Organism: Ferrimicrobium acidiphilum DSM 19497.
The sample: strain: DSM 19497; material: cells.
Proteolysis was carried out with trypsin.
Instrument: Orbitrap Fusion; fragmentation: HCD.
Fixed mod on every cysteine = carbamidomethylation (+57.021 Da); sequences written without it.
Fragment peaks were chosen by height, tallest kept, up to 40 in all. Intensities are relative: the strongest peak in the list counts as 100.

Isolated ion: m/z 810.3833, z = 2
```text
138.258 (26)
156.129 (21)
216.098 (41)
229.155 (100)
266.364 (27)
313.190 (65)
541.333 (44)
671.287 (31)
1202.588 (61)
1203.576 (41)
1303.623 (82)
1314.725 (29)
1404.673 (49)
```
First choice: NTTTGDTLCDPSKPI
Estimated probability: 90%
Chemical formula: C66H110N18O27S
Calculated monoisotopic mass: 1618.7509 Da
Intensity explained: 72%
Taxon: Ferrimicrobium acidiphilum
Neutral mass: 1618.752 Da
Fragment annotation:
m/z 229.155: y(2)
m/z 1303.623: y(12)
m/z 313.190: internal PSK
m/z 1202.588: y(11)
m/z 1404.673: y(13)
m/z 541.333: y(5)
m/z 216.098: b(2)